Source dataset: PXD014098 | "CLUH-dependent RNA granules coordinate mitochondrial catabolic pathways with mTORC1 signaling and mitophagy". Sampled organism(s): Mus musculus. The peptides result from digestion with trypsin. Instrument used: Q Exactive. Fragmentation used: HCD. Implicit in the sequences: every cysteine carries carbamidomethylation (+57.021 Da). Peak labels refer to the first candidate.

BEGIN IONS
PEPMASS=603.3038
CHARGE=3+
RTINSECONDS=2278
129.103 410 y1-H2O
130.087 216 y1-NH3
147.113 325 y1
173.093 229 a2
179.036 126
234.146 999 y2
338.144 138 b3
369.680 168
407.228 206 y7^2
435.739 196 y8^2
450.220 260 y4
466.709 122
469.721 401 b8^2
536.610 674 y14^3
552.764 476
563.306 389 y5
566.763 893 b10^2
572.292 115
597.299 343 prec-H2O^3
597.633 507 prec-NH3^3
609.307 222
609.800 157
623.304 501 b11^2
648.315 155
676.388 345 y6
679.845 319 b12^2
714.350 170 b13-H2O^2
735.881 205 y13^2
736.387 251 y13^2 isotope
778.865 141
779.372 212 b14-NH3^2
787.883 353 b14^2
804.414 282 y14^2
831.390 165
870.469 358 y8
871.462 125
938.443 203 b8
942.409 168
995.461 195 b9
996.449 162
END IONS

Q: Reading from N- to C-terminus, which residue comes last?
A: Lysine, written K.

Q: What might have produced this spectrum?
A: AEHLRESN(+0.98)GHLISESK, 98%